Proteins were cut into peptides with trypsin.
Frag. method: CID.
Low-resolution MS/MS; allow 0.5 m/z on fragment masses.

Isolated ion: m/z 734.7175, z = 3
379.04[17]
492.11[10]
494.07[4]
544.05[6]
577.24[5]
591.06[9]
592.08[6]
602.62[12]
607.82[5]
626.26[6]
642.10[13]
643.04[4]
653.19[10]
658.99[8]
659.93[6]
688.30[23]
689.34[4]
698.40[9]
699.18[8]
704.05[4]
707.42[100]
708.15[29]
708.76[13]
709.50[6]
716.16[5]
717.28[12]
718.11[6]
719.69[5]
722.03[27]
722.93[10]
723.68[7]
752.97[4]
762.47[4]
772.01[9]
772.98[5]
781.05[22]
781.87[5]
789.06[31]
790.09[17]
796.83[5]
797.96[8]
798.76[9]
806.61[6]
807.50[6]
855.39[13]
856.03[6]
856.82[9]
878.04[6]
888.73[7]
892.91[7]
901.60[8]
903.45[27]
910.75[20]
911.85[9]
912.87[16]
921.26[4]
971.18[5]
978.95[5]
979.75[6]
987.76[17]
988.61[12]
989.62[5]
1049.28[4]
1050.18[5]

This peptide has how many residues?
Its length is 20 residues.

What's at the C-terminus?
Lysine (K)

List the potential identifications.
LNPTSEFPPGLEDTLVLTMK
Match probability: 0.99

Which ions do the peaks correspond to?
379.04 y(3)
492.11 y(4)
577.24 b(11)++
591.06 y(5)
642.10 b(6)
643.04 b(6) iso1
658.99 y(12)++
707.42 y(13)++
781.05 y(14)++
789.06 b(7)
790.09 b(7) iso1
888.73 y(16)++
987.76 y(18)++

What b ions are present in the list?
b6, b7 and b11.

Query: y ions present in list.
y3, y4, y5, y12, y13, y14, y16 and y18.